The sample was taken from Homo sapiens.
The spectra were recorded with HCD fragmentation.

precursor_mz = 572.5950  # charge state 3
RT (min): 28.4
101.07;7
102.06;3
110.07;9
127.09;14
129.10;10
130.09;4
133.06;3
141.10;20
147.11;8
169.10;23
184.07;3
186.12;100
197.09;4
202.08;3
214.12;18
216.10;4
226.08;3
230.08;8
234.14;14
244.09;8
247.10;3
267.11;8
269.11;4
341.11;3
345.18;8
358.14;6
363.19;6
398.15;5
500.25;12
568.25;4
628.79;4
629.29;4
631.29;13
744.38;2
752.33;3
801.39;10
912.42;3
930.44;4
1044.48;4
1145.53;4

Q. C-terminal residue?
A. That is lysine (K).

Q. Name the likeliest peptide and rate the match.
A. NVNDQTNEGIMHESK
How sure: 0.99

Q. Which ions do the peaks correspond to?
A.
186.12 → a2
214.12 → b2
234.14 → y2
631.29 → y5
500.25 → y4
801.39 → y7
129.10 → y1-18
110.07 → immonium H
345.18 → y3-18
267.11 → int. HE
230.08 → int. ND
244.09 → int. DQ
147.11 → y1
101.07 → immonium Q
363.19 → y3
358.14 → int. NDQ
398.15 → int. MHE
269.11 → int. MH
197.09 → b2-17
629.29 → y11-17(2+) iso1
628.79 → y11-17(2+)
1044.48 → y9
1145.53 → y10
130.09 → y1-17
930.44 → y8
216.10 → int. TN
202.08 → int. ND-28
102.06 → immonium E
744.38 → y6